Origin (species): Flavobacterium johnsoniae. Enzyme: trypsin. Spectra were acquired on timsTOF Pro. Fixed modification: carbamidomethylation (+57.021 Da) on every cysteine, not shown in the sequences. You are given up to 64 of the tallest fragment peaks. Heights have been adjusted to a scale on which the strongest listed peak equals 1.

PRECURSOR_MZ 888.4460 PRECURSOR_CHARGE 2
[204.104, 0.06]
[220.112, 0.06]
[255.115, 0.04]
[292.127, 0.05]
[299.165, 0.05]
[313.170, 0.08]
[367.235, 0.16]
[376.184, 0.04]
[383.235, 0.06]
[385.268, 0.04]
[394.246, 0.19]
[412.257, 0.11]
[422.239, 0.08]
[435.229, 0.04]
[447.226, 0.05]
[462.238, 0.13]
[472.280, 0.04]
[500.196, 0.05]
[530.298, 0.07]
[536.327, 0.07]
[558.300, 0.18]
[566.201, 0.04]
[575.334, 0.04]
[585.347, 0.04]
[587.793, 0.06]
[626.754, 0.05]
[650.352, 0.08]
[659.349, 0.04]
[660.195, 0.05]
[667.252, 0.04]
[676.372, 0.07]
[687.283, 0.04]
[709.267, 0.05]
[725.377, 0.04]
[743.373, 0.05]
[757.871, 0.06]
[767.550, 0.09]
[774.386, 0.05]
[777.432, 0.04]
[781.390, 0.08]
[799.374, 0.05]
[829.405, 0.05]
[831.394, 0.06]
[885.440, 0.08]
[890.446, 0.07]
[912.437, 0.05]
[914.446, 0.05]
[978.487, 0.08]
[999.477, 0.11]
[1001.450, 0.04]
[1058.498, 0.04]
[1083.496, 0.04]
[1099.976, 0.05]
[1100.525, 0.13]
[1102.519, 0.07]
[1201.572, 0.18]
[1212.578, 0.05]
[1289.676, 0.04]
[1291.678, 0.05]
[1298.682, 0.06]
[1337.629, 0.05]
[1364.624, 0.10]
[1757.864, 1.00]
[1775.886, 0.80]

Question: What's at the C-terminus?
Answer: K, that is, lysine.

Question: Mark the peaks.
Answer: 1775.89 is p; 394.25 is b4-H2O; 558.30 is b5-NH3; 1201.57 is y10; 1100.53 is y9; 412.26 is b4; 999.48 is y8; 1364.62 is y11; 422.24 is y3; 781.39 is y6; 650.35 is y5; 676.37 is b6; 912.44 is y7; 1337.63 is b12-NH3; 435.23 is internal-GIYT; 1083.50 is y9-NH3; 659.35 is b6-NH3

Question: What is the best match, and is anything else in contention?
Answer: QIGIYTTSMMDLFQK
Certainty: high, 99%

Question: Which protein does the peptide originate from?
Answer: Molybdate transport system ATP-binding protein (SAMN05444388_10432, A0A1M5M387), residues 259 to 273.